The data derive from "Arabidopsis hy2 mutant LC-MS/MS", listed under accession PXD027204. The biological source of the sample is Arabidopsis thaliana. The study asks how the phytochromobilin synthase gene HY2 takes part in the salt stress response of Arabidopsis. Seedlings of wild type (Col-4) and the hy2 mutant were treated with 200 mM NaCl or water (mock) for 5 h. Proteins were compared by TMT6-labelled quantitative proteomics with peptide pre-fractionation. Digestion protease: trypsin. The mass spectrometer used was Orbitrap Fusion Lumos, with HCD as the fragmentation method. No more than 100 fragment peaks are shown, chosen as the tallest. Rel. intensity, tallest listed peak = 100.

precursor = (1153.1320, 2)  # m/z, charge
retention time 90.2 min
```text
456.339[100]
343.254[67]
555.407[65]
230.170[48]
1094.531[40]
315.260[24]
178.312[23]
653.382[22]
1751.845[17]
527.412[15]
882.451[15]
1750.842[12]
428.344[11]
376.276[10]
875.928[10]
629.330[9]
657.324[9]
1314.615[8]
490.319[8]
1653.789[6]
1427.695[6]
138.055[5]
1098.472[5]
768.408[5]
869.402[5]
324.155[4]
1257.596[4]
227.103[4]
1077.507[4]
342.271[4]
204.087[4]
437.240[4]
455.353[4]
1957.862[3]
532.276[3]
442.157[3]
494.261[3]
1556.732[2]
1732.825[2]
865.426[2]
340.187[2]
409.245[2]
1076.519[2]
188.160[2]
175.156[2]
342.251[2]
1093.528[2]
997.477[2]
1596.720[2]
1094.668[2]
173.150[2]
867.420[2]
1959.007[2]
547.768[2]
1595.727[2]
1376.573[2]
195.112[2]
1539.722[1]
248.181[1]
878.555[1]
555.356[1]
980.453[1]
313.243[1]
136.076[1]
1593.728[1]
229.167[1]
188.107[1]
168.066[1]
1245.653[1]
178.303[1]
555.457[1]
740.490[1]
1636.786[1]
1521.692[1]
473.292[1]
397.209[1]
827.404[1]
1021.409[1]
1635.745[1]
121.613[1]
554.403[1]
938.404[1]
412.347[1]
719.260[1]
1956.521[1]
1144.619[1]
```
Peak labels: 456.34 = b2, 343.25 = b1, 555.41 = b3, 230.17 = whole tag, 1094.53 = y7, 315.26 = a1, 653.38 = y3, 1751.85 = y13+i, 527.41 = a3, 882.45 = y5, 1750.84 = y13, 428.34 = a2, 376.28 = y1, 875.93 = y13^2, 657.32 = internal PPELGY, 1314.62 = y9, 490.32 = y2, 1653.79 = y12, 1427.70 = y10, 768.41 = y4, 324.16 = internal PPE, 1257.60 = y8, 227.10 = internal PE, 1077.51 = y7-NH3, 437.24 = internal PPEL, 442.16 = internal PDND, 494.26 = internal PPELG, 1556.73 = y11, 1732.83 = y13-H2O, 865.43 = y5-NH3, 340.19 = internal PEL, 1076.52 = y7-H2O, 997.48 = y6, 867.42 = y13-NH3^2, 195.11 = internal PP, 1539.72 = y11-NH3, 878.56 = b6, 980.45 = y6-NH3, 136.08 = imm Y, 473.29 = y2-NH3, 397.21 = internal PELG, 827.40 = y12^2, 719.26 = internal PDNDYN, 1144.62 = prec-NH3^2
Peptide matches:
* [+229.1629]-IIVPPELGYPDNDYNK[+229.1629]: high, 99%
Chemical formula: C101[13C]8H167N21[15N]2O31
Monoisotopic mass: 2304.2407 Da
Explained intensity: 83%
Cleavages seen: 15 of 15
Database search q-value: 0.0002
Measured neutral mass: 2304.249 Da